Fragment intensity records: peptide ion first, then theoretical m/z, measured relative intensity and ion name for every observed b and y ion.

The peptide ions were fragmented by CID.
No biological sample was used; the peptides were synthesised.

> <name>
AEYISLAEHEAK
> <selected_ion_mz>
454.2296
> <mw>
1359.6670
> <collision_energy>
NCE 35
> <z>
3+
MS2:
147.113 0.2 y1
174.100 0.3 y3²⁺
201.087 10.6 b2
218.150 0.9 y2
242.629 0.4 y4²⁺
307.151 0.2 y5²⁺
342.669 0.7 y6²⁺
347.193 0.3 y3
364.150 2.5 b3
399.211 0.6 y7²⁺
442.727 9.1 y8²⁺
477.234 0.8 b4
484.251 0.3 y4
499.269 7.7 y9²⁺
507.748 0.1 b9²⁺
564.266 0.3 b5
572.269 1.2 b10²⁺
580.801 100.0 y10²⁺
607.788 0.1 b11²⁺
613.294 0.4 y5
645.322 4.4 y11²⁺
677.350 0.2 b6
684.331 0.7 y6
748.388 0.1 b7
797.415 0.2 y7
884.447 1.2 y8
997.531 0.1 y9
1014.489 0.2 b9

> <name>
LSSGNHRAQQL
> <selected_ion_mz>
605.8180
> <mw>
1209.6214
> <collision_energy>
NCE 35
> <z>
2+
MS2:
201.123 1.1 b2
260.160 8.3 y2
308.182 0.6 y5²⁺
376.694 3.8 b7²⁺
376.712 3.8 y6²⁺
388.219 3.6 y3
433.733 2.1 y7²⁺
459.220 6.0 b5
459.256 6.0 y4
462.244 13.7 y8²⁺
476.241 23.5 b9²⁺
505.760 46.7 y9²⁺
540.271 100.0 b10²⁺
549.276 68.3 y10²⁺
615.357 20.6 y5
752.380 28.6 b7
752.416 28.6 y6
823.417 7.6 b8
866.459 4.1 y7
923.481 16.9 y8
951.476 20.4 b9
1010.513 7.3 y9
1079.534 0.8 b10
1097.545 2.1 y10

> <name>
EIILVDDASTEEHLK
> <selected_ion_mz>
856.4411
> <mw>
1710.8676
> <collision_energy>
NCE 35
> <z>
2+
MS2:
243.134 2.5 b2
260.197 2.2 y2
356.218 18.0 b3
397.256 5.3 y3
422.214 1.4 y7²⁺
457.733 31.2 y8²⁺
469.302 13.2 b4
515.246 1.8 y9²⁺
526.298 10.5 y4
568.370 10.1 b5
572.759 2.7 y10²⁺
622.294 5.4 y11²⁺
655.341 10.5 y5
678.836 17.1 y12²⁺
683.397 4.3 b6
726.846 5.3 b13²⁺
735.378 36.3 y13²⁺
756.389 19.2 y6
783.388 1.7 b14²⁺
791.920 3.6 y14²⁺
798.424 7.1 b7
843.421 31.6 y7
869.461 4.7 b8
914.458 22.8 y8
956.494 2.8 b9
1029.485 33.5 y9
1057.541 1.3 b10
1144.512 100.0 y10
1186.584 1.1 b11
1243.580 54.2 y11
1315.626 0.8 b12
1356.664 20.6 y12
1452.685 8.9 b13
1469.748 4.1 y13
1565.769 5.4 b14
1582.832 0.3 y14

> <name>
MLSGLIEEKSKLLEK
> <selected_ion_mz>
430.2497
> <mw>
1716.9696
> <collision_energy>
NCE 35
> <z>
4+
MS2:
147.113 0.5 y1
195.123 0.1 y3²⁺
239.822 0.1 y6³⁺
245.132 5.5 b2
251.665 0.8 y4²⁺
276.155 0.2 y2
282.520 0.5 y7³⁺
325.534 1.7 y8³⁺
332.164 0.4 b3
359.229 0.6 y6²⁺
368.548 0.9 y9³⁺
389.185 0.9 b4
389.239 0.9 y3
406.225 3.1 b11³⁺
406.243 3.1 y10³⁺
423.276 0.5 y7²⁺
443.920 1.6 b12³⁺
443.938 1.6 y11³⁺
487.798 2.1 y8²⁺
491.956 100.0 y13³⁺
501.270 0.3 b9²⁺
502.269 2.4 b5
502.324 2.4 y4
524.629 1.4 b14³⁺
529.650 45.2 y14³⁺
544.786 0.8 b10²⁺
552.319 4.8 y9²⁺
608.834 4.2 b11²⁺
608.861 4.2 y10²⁺
615.353 0.4 b6
630.419 0.2 y5
665.376 2.0 b12²⁺
665.403 2.0 y11²⁺
693.914 5.0 y12²⁺
717.451 0.1 y6
737.430 1.9 y13²⁺
744.396 0.2 b7
786.439 0.1 b14²⁺
873.439 0.1 b8
974.588 0.1 y8
1001.534 0.1 b9
1088.566 0.1 b10
1103.631 0.1 y9

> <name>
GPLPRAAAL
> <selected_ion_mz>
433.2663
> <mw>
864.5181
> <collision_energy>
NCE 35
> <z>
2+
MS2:
132.102 5.2 y1
155.081 18.5 b2
203.139 8.7 y2
251.161 0.1 y5²⁺
268.166 25.3 b3
274.176 0.4 y3
296.682 0.8 b6²⁺
299.687 1.1 y6²⁺
332.200 1.4 b7²⁺
345.213 0.8 y4
356.229 9.4 y7²⁺
365.218 0.8 b4
367.719 22.7 b8²⁺
404.756 2.8 y8²⁺
501.314 1.9 y5
521.319 2.1 b5
592.357 2.3 b6
598.367 100.0 y6
663.394 16.2 b7
711.451 11.6 y7
734.431 26.4 b8

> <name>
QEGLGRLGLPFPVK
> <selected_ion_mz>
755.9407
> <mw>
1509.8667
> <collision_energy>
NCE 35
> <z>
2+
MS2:
246.181 2.6 y2
258.108 4.1 b2
315.130 1.4 b3
343.234 67.9 y3
377.714 0.8 b7²⁺
379.234 1.2 y7²⁺
406.225 3.1 b8²⁺
428.214 2.5 b4
485.235 2.3 b5
490.302 8.6 y4
511.293 5.3 b10²⁺
513.827 3.0 y9²⁺
542.337 3.3 y10²⁺
584.827 9.6 b11²⁺
587.355 66.8 y5
598.879 6.4 y11²⁺
627.390 82.1 y12²⁺
633.354 23.7 b12²⁺
641.337 21.5 b6
682.888 21.9 b13²⁺
691.911 33.8 y13²⁺
700.439 15.8 y6
757.461 0.1 y7
811.442 5.7 b8
870.545 16.6 y8
924.526 91.6 b9
1021.579 8.0 b10
1026.646 7.3 y9
1083.667 19.4 y10
1168.647 100.0 b11
1196.751 2.8 y11
1253.773 26.5 y12
1265.700 3.6 b12
1364.769 22.3 b13
1382.815 5.5 y13

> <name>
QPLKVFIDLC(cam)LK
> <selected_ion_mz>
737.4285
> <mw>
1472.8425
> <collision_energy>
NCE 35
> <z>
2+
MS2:
226.119 28.5 b2
339.203 53.9 b3
357.221 9.0 b6²⁺
381.215 7.8 y6²⁺
420.228 6.2 y3
467.298 1.4 b4
471.276 2.0 b8²⁺
533.312 38.9 y4
566.366 7.8 b5
568.331 22.7 y9²⁺
607.834 15.8 b10²⁺
624.873 100.0 y10²⁺
648.339 32.7 y5
664.376 12.4 b11²⁺
673.399 20.2 y11²⁺
713.434 13.0 b6
761.423 5.6 y6
826.519 8.2 b7
908.491 55.9 y7
941.545 46.5 b8
1007.559 18.5 y8
1054.630 3.7 b9
1135.654 11.8 y9
1214.660 17.3 b10
1248.738 27.1 y10

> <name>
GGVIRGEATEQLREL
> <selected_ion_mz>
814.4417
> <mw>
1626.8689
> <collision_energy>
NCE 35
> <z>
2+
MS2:
261.145 0.5 y2
327.203 3.1 b4
335.188 0.2 b7²⁺
417.246 10.3 y3
421.230 0.8 b9²⁺
480.261 1.7 y8²⁺
483.304 23.7 b5
485.751 2.7 b10²⁺
530.330 9.0 y4
540.325 8.2 b6
549.781 2.6 b11²⁺
573.293 1.2 y10²⁺
606.323 3.6 b12²⁺
651.344 8.4 y11²⁺
658.388 61.2 y5
669.368 55.8 b7
684.373 92.8 b13²⁺
707.886 4.1 y12²⁺
740.405 34.5 b8
748.894 78.6 b14²⁺
785.931 5.1 y14²⁺
787.431 15.0 y6
841.453 13.4 b9
888.479 21.1 y7
959.516 60.8 y8
970.495 81.4 b10
1088.558 11.3 y9
1098.554 39.1 b11
1145.580 100.0 y10
1211.638 24.0 b12
1301.681 0.5 y11
1367.739 1.1 b13
1513.833 0.2 y13

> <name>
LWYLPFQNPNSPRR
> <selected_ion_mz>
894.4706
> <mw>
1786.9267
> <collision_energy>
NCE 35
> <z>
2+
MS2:
300.171 72.8 b2
331.220 1.9 y2
420.725 2.0 y7²⁺
428.273 9.2 y3
463.234 80.7 b3
484.755 3.7 y8²⁺
515.305 6.7 y4
558.289 4.2 y9²⁺
576.318 20.2 b4
606.815 100.0 y10²⁺
629.348 4.0 y5
663.357 57.4 y11²⁺
673.371 10.2 b5
726.401 41.1 y6
744.889 73.3 y12²⁺
807.415 4.6 b13²⁺
820.439 15.8 b6
837.929 29.8 y13²⁺
840.443 21.7 y7
948.498 7.3 b7
968.502 9.4 y8
1062.541 9.0 b8
1115.570 7.6 y9
1159.594 3.0 b9
1212.623 86.7 y10
1273.636 3.5 b10
1325.707 10.3 y11
1360.668 4.8 b11
1457.721 0.6 b12
1488.771 4.2 y12
1613.822 41.3 b13

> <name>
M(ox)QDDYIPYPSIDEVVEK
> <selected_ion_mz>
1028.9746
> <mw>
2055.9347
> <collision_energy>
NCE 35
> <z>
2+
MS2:
375.224 0.3 y3
391.128 1.6 b3
474.292 0.3 y4
506.155 3.3 b4
508.269 0.4 y9²⁺
603.335 0.9 y5
638.327 0.3 y11²⁺
669.218 6.7 b5
694.869 0.2 y12²⁺
718.362 6.0 y6
776.401 0.1 y13²⁺
782.303 25.5 b6
831.446 0.6 y7
833.914 0.1 y14²⁺
879.355 0.7 b7
891.428 0.1 y15²⁺
918.478 0.7 y8
955.457 0.1 y16²⁺
1015.531 14.3 y9
1042.419 2.8 b8
1139.471 0.3 b9
1178.594 1.8 y10
1226.503 0.4 b10
1275.647 100.0 y11
1339.588 0.6 b11
1388.731 8.0 y12
1454.614 0.3 b12
1551.794 1.2 y13
1583.657 0.3 b13
1666.821 0.6 y14
1682.725 0.6 b14
1781.794 1.1 b15
1781.848 1.1 y15
1910.836 0.5 b16

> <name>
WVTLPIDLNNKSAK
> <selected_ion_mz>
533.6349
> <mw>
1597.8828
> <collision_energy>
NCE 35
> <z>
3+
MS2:
217.142 0.1 y4²⁺
218.150 0.9 y2
274.164 0.6 y5²⁺
286.155 76.3 b2
305.182 4.7 y3
331.185 2.3 y6²⁺
387.727 77.2 y7²⁺
433.277 2.8 y4
445.241 3.8 y8²⁺
500.287 3.8 b4
501.783 2.6 y9²⁺
547.320 3.5 y5
597.340 3.1 b5
647.861 1.6 b11²⁺
661.363 12.2 y6
691.377 3.2 b12²⁺
706.909 100.0 y13²⁺
710.424 1.8 b6
726.896 5.7 b13²⁺
774.447 7.4 y7
825.451 3.3 b7
889.474 11.4 y8
938.535 0.5 b8
1002.558 1.8 y9
1052.578 0.1 b9
1099.611 7.9 y10
1166.620 0.1 b10
1212.695 0.3 y11

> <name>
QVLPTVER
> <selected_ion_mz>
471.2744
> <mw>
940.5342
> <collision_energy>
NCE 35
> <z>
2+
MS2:
175.119 3.3 y1
228.134 11.6 b2
301.169 100.0 y5²⁺
304.162 20.9 y2
341.218 11.5 b3
357.711 18.2 y6²⁺
403.230 6.3 y3
407.245 3.1 y7²⁺
504.278 9.3 y4
539.319 0.3 b5
601.330 99.2 y5
638.387 1.0 b6
714.414 30.1 y6
767.430 0.9 b7
813.483 1.1 y7

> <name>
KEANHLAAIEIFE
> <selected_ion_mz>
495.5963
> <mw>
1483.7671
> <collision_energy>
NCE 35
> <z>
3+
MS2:
148.060 4.6 y1
165.095 0.1 b3²⁺
222.116 0.1 b4²⁺
258.145 0.1 b2
290.646 0.1 b5²⁺
295.129 10.8 y2
329.182 0.1 b3
347.188 0.3 b6²⁺
408.213 1.1 y3
418.225 0.3 b8²⁺
474.767 1.6 b9²⁺
521.782 0.1 y9²⁺
537.255 0.5 y4
539.288 7.4 b10²⁺
580.284 0.1 b5
595.830 34.4 b11²⁺
614.322 0.4 y11²⁺
650.340 0.1 y5
669.364 100.0 b12²⁺
678.843 0.7 y12²⁺
693.368 0.1 b6
721.377 0.1 y6
764.405 0.1 b7
792.414 0.1 y7
835.442 0.1 b8
905.498 0.1 y8
948.526 0.1 b9
1077.569 0.1 b10
1190.653 0.1 b11
1227.637 0.1 y11

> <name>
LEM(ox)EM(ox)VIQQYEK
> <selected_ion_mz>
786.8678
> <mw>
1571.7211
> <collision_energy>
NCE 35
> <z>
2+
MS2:
243.134 1.4 b2
276.155 6.6 y2
390.169 7.5 b3
439.219 28.0 y3
454.248 0.2 y7²⁺
519.212 5.7 b4
567.277 40.3 y4
592.287 0.7 y9²⁺
665.805 83.9 y10²⁺
666.247 83.9 b5
695.336 100.0 y5
730.326 4.6 y11²⁺
765.316 39.9 b6
808.420 62.6 y6
878.400 57.2 b7
907.488 31.8 y7
1006.458 31.3 b8
1054.524 23.1 y8
1134.517 24.7 b9
1183.566 27.2 y9
1297.580 18.0 b10
1330.602 7.3 y10
1426.623 23.9 b11